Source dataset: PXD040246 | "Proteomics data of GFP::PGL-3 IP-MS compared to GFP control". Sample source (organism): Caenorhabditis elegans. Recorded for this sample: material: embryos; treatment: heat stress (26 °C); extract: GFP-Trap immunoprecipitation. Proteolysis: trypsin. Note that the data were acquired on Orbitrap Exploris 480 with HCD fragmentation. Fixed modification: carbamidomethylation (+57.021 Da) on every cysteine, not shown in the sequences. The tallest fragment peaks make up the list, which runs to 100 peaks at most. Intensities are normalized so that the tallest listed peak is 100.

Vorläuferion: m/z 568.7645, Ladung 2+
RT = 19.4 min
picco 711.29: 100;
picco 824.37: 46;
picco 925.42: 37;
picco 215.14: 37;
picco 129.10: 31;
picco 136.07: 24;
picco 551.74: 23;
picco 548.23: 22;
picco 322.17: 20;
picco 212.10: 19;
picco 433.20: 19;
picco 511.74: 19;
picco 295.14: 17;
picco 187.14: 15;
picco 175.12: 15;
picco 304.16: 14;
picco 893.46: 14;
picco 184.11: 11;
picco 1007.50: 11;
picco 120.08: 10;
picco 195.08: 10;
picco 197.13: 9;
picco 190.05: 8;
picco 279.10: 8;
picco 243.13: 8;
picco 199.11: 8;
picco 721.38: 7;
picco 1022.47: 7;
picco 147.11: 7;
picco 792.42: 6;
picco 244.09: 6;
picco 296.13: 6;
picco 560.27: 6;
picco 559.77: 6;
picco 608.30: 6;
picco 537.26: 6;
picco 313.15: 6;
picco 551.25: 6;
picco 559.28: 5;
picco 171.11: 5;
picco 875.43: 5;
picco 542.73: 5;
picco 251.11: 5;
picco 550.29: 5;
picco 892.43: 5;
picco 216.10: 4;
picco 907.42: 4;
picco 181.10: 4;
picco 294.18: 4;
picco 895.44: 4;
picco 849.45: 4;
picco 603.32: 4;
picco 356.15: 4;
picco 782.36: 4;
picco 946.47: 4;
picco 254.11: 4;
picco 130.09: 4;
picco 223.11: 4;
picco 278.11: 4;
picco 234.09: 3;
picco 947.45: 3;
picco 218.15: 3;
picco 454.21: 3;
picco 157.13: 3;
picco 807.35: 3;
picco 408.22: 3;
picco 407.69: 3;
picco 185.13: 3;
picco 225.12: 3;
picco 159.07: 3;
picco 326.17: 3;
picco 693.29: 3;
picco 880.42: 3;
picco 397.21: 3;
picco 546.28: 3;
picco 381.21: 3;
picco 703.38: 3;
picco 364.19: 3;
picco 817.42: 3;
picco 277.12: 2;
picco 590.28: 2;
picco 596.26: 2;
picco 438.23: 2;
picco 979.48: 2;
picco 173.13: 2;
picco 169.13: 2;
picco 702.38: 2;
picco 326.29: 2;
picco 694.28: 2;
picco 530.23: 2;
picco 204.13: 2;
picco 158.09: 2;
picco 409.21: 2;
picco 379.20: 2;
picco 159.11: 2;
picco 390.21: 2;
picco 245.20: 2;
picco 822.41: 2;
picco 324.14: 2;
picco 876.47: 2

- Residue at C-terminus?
  That is arginine (R).

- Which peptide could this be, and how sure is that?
  NPTIYDEER (high, 99%)

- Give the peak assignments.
  immonium Y 136.07 | y1-NH3 158.09 | int PT-CO 171.11 | y1 175.12 | int PT-H2O 181.10 | a2 184.11 | int TI-CO 187.14 | b2-NH3 195.08 | int TI-H2O 197.13 | int PT 199.11 | b2 212.10 | int TI 215.14 | int YD 279.10 | b3-H2O 295.14 | b3-NH3 296.13 | y2 304.16 | b3 313.15 | y5++ 356.15 | b4-H2O 408.22 | b4-NH3 409.21 | y3 433.20 | y7-H2O++ 454.21 | y8++ 511.74 | y4 548.23 | y5 711.29 | y6-NH3 807.35 | y6 824.37 | y7-H2O 907.42 | y7 925.42 | y8 1022.47

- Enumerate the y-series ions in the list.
  y1, y2, y3, y4, y5, y6, y7 and y8.

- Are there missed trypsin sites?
  There are none.